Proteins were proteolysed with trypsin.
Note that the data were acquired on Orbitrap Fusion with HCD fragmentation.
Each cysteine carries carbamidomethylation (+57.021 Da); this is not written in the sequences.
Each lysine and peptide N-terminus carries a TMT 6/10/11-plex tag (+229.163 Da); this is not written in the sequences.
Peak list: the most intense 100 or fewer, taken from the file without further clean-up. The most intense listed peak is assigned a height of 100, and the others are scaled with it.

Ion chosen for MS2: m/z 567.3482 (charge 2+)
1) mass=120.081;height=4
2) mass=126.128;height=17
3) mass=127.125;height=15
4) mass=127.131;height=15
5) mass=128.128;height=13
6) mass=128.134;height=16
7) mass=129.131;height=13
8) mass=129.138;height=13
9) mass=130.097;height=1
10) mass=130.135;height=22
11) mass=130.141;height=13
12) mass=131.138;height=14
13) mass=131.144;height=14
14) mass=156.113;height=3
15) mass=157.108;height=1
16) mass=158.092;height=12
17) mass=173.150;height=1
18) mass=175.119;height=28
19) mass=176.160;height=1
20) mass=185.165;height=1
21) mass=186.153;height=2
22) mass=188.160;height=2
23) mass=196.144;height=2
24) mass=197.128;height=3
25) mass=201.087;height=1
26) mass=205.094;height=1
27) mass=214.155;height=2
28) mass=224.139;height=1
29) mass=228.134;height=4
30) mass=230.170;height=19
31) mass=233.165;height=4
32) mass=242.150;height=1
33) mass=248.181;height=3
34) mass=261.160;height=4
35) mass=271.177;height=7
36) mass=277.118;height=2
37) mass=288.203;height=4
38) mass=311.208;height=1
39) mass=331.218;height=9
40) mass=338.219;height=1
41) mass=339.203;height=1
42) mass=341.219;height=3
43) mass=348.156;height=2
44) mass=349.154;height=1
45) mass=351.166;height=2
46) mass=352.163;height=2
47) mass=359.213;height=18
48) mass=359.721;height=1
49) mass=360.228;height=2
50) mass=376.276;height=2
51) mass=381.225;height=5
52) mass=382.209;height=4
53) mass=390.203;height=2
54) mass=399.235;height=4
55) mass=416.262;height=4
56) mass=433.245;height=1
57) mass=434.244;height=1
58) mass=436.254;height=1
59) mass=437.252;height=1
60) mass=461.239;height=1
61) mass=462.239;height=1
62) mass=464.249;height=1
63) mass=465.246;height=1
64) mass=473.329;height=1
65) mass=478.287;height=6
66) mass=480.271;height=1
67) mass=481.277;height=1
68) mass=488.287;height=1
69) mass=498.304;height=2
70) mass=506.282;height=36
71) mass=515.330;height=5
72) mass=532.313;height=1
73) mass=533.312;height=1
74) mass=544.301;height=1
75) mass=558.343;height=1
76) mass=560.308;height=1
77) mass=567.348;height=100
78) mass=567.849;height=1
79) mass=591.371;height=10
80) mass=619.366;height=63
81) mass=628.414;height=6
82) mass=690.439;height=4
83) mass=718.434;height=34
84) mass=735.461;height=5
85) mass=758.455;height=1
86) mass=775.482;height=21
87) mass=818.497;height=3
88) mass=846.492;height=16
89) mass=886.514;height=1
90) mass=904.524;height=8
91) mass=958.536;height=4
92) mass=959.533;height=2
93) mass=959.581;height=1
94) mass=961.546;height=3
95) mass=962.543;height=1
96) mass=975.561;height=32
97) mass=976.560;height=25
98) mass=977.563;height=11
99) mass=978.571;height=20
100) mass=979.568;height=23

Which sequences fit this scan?
1. EFLVQLR [almost certain]

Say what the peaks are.
120.081 imm F, 126.128 reporter ion, 127.125 reporter ion, 127.131 reporter ion, 128.128 reporter ion, 128.134 reporter ion, 129.131 reporter ion, 129.138 reporter ion, 130.135 reporter ion, 130.141 reporter ion, 131.138 reporter ion, 131.144 reporter ion, 157.108 y1-H2O, 158.092 y1-NH3, 175.119 y1, 214.155 QL-CO internal, 228.134 VQ internal, 230.170 cleaved tag, 233.165 FL-CO internal, 242.150 QL internal, 261.160 FL internal, 271.177 y2-NH3, 288.203 y2, 331.218 a1, 341.219 LVQ internal, 359.213 b1, 360.228 FLV internal, 399.235 y3-NH3, 416.262 y3, 478.287 a2, 488.287 FLVQ internal, 498.304 y4-NH3, 506.282 b2, 515.330 y4, 558.343 prec-H2O 2+, 567.348 prec 2+, 567.849 prec 2+ isotope, 591.371 a3, 619.366 b3, 628.414 y5, 690.439 a4, 718.434 b4, 758.455 y6-NH3, 775.482 y6, 818.497 a5, 846.492 b5, 959.581 b6

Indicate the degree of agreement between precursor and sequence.
The expected m/z is 567.3476, making the error +1.0 ppm.

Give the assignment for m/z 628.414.
The peak at m/z 628.414 is y5: the last 5 residues (LVQLR), charge 1+.

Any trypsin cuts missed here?
Zero missed sites.